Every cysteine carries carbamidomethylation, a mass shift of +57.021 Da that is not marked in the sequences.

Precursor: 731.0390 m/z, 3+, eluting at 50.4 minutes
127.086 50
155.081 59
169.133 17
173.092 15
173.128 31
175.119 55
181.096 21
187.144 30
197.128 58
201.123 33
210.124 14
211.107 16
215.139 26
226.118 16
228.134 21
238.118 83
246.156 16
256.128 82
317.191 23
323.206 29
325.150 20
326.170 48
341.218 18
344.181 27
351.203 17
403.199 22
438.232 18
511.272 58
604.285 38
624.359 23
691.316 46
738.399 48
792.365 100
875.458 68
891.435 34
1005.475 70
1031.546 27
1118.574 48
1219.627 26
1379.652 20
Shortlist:
  GPTISIATACTSGVHNIGHAAR - near certain
Calculated mass: 2190.0964 Da
Error: -0.6 ppm
Matched intensity: 56%
Cleavages seen: 13 of 21
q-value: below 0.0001
Source protein: 3-oxoacyl-[acyl-carrier-protein] synthase 2 (fabF, B4ETD1)
Protein positions: 156-177
Organism: Proteus mirabilis
Neutral mass: 2190.095 Da
Fragment ions:
| m/z | ion |
|---|---|
| 127.086 | a2 |
| 155.081 | b2 |
| 173.092 | internal AT |
| 173.128 | internal IS-CO |
| 175.119 | y1 |
| 201.123 | internal IS |
| 228.134 | a3 |
| 238.118 | b3-H2O |
| 246.156 | y2 |
| 256.128 | b3 |
| 317.191 | y3 |
| 351.203 | b4-H2O |
| 438.232 | y8(2+) |
| 511.272 | y5 |
| 624.359 | y6 |
| 738.399 | y7 |
| 875.458 | y8 |
| 1031.546 | y10 |
| 1118.574 | y11 |
| 1219.627 | y12 |
| 1379.652 | y13 |
Probable co-eluting peptide: LTEINVTSPTCAR (2+, m/z 731.37): b2 215.139, b3 344.181, y5 604.285, y6 691.316, y7 792.365, y8 891.435, y9 1005.475

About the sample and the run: The study covers Candida albicans and Proteus mirabilis HI4320. Sample conditions: strain: HI4320; medium: KBM cell culture medium; treatment: none (unconditioned medium); time: 5 h. Protein cleavage by trypsin. Instrument | Q Exactive HF.